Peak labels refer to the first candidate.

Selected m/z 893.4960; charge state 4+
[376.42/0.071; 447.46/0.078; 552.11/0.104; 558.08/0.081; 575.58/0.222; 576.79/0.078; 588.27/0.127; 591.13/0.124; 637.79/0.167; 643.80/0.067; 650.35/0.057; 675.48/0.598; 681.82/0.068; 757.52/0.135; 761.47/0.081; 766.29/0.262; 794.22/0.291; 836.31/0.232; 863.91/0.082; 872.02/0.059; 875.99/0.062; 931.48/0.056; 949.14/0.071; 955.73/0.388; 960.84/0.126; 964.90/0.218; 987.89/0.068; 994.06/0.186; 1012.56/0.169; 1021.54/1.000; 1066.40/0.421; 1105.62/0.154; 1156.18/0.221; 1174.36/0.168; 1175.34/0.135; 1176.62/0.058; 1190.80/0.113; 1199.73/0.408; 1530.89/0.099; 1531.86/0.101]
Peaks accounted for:
  376.42 y1
  447.46 y2
  575.58 y3
  761.47 y5
  588.27 y9(2+)
  681.82 y11(2+)
  1530.89 y13
  766.29 y13(2+)
  650.35 b8(2+)
  836.31 b12(2+)
  964.90 b15(2+)
  1021.54 b16(2+)
  931.48 y7-H2O
  955.73 b15-H2O(2+)
  1012.56 b16-NH3(2+) or b16-H2O(2+)
  1531.86 y13 M+1
Rank 1: [TMT6plex]-K[TMT6plex]QEGPATQVDSAVGTLPATSPQSTSVQAK[TMT6plex] [90%]
Mods: a TMT 6/10/11-plex tag on the N-terminus, a TMT 6/10/11-plex tag on K1 and a TMT 6/10/11-plex tag on K29; Molecular formula: C145[13C]12H263N38[15N]3O52; Calculated monoisotopic mass: 3569.9509 Da; Matched intensity: 45%; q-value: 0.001; Precursor neutral mass: 3569.955 Da; Order not shown by the fragments: K1-Q8, V9-A12, V13-T15, P17-A18, T19-S20, P21-T24, S25-V26

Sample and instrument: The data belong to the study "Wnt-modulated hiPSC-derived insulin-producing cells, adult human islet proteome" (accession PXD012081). Sample species: Homo sapiens. Recorded for this sample: run type: fraction series; material: hiPSC-derived pancreatic endocrine cells and adult pancreatic islets (mixed in TMT pool); extract: basic pH reversed-phase peptide fraction. Proteins were proteolysed with trypsin. The instrument was Orbitrap Fusion, and the fragmentation method was CID. Fragment masses are of low resolution, good to about 0.5 m/z.